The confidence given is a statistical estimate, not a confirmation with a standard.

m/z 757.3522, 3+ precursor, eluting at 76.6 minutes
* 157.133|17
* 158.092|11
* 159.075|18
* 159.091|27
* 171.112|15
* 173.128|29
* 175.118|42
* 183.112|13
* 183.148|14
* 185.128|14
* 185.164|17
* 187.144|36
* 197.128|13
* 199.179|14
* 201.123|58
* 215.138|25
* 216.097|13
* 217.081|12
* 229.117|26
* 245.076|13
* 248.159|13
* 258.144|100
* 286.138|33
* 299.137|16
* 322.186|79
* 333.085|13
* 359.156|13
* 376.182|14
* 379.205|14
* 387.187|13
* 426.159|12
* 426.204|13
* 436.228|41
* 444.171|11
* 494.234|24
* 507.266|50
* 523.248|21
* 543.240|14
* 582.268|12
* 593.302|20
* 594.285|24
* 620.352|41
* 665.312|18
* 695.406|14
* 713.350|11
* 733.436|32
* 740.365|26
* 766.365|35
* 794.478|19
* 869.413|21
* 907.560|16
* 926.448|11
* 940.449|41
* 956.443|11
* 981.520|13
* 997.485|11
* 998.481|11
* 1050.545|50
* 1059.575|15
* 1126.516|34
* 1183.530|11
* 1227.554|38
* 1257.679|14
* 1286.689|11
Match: DGC[+57.0215]LNYIDENDEVLIAGFGR - 90%
Chemical formula: C97H148N26O35S
Theoretical neutral mass: 2269.0321 Da
Share of listed intensity explained: 16%
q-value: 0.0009
Source protein: 40S ribosomal protein S23 (PTTT1_LOCUS29225, A0A8J9S7H6)
Location: 88-107
Taxon: Phaeodactylum tricornutum
Neutral mass: 2269.035 Da
Stretches of unproven order: D1-C3, L4-V13, F18-G19
Peak annotations: y5 (507.266) | y1 (175.118) | y6 (620.352) | y4 (436.228) | y7 (733.436) | y3 (379.205) | b3 (333.085) | y1-NH3 (158.092)

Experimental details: Species: Phaeodactylum tricornutum. Sample conditions: material: cells. Proteins were proteolysed with trypsin. The instrument used was Q Exactive Plus.